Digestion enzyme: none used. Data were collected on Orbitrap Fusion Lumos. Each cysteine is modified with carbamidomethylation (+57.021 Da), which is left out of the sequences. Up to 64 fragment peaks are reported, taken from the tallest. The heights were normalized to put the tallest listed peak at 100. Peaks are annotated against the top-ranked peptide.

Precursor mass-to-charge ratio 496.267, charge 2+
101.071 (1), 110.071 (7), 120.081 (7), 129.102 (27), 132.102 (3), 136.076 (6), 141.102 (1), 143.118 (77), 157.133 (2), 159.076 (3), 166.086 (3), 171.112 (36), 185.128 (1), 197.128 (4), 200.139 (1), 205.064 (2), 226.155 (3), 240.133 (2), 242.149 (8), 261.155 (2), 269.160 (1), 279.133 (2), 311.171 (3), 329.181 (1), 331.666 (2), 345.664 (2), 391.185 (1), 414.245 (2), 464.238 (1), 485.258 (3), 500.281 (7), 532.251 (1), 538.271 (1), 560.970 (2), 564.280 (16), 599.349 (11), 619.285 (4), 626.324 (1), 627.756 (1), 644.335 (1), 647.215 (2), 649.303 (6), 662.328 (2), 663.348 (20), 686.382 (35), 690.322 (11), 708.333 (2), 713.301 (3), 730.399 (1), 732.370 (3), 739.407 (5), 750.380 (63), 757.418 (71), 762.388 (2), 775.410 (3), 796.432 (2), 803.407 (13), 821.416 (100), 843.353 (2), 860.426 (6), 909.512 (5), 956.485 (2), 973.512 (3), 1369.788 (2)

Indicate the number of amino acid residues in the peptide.
Its length is 9 residues.

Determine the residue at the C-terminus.
The residue is leucine or isoleucine (L/I).

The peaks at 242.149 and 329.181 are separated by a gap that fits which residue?
A residue mass of 87.032, that of serine (S), matches the observed gap of 87.032.

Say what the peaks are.
y1 132.102
y4 564.280
y5 663.348
y6 750.380
y7 821.416
b2 171.112
b3 242.149
b4 329.181
b8 860.426
y4-CH4SO 500.281
y5-CH4SO 599.349
y6-CH4SO 686.382
y6-H2O 732.370
y7-CH4SO 757.418
y7-H2O 803.407
b4-H2O 311.171
b8-CH4SO 796.432
a2 143.118
internal LA-CO 157.133
internal AS 159.076
internal LA 185.128
internal ASVR 414.245
internal VRM[+15.9949]E 532.251

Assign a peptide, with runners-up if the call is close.
- GLASVRM[+15.9949]EL, high

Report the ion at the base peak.
m/z 821.416 is assigned as y7, that is, the last 7 residues (ASVRMEL), charge 1+.

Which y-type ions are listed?
y1, y4, y5, y6 and y7.

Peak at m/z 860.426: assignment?
m/z 860.426 = b8; the first 8 residues (GLASVRME), charge 1+.

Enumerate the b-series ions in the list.
b2, b3, b4 and b8.